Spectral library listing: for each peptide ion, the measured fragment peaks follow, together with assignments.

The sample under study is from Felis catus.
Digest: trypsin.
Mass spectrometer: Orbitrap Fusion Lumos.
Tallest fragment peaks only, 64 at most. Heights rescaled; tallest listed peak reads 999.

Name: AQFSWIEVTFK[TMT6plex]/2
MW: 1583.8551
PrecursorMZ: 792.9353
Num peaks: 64
101.0706 52 Imm-Q
110.0710 65
120.0804 162 Imm-F
155.0811 29
159.0913 262 Imm-W
166.0493 33
172.1078 43 a2
175.1186 42
178.2395 51
183.0759 155 b2-NH3
199.1075 56
200.1025 566 b2
201.1230 35 internal VT
227.1014 27
230.1697 288 whole tag
231.1126 35
235.1073 45 internal FS
240.1342 30
243.1332 37 internal IE
246.1235 45 internal SW-CO
256.1067 37 internal SW-H2O
268.1655 32
272.1751 91 internal WI-CO
274.1181 164 internal SW
300.1707 27 internal WI
302.1492 40
341.1604 62
345.1543 56 internal QFS-H2O
346.1392 28
347.1707 133 b3
363.1664 37 internal QFS
371.1732 29
376.2754 493 y1
387.2016 50 internal SWI
399.1667 37
403.1762 155 internal FSW-H2O
416.1928 114 b4-H2O
421.1866 55 internal FSW
434.2026 38 b4
484.2556 29
488.2289 49
498.2359 30
504.2246 35
506.2733 29
514.2065 37
516.2455 31 internal SWIE
523.3436 540 y2
523.3870 37
532.2198 27
557.2520 29
574.2762 38
592.2900 44 a5
602.2719 91 b5-H2O
620.2824 51 b5
624.3912 968 y3
715.3510 34 b6-H2O
723.4595 635 y4
774.0955 45
834.4922 151 y5-H2O
852.5015 999 y5
965.5848 664 y6
1151.6636 213 y7
1238.6938 165 y8
1385.7612 69 y9
Chance of being right: 99%

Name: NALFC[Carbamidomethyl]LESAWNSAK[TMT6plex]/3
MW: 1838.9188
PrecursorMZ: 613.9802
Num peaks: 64
110.0709 62
120.0806 258 Imm-F
132.0806 81
136.0755 128
141.0659 73
158.0924 213 a2
159.0916 999 Imm-W
165.1016 45
170.0598 74
186.0872 185 b2
187.0864 68
230.1703 263 whole tag
240.1343 71
246.1269 110 internal C[Carbamidomethyl]L-CO
258.1237 66 internal AW
265.6793 155
271.1773 54 a3
274.1230 73 internal C[Carbamidomethyl]L
282.1453 51 b3-NH3
284.1034 105
299.1720 352 b3
301.1297 58 internal WN
308.1064 107 internal FC[Carbamidomethyl]
330.1818 60
375.2737 81
376.2767 723 y1
400.2164 45
403.1643 82 internal C[Carbamidomethyl]LE
414.1802 49
421.1906 59 internal LFC[Carbamidomethyl]
433.2978 142
446.2402 68 b4
447.3142 541 y2
472.1861 53
493.7509 61
516.3348 43 y3-H2O
525.2653 51
530.3514 644
533.3422 67
534.3464 570 y3
565.2838 92
571.3929 49
586.2993 59
630.3771 109 y4-H2O
631.3648 256 y4-NH3
643.4369 93
647.3839 45
648.3897 508 y4
659.3607 117
678.3644 97
685.4378 88
749.4052 152
796.4731 48
813.4966 78
816.4558 53 y5-H2O
817.4461 102 y5-NH3
822.4243 53
834.4692 177 y5
863.4496 444 y13^2
879.4492 94
974.5320 42 y7-H2O
975.5132 48 y7-NH3
992.5405 56 y7
1049.5255 71
Chance of being right: 99%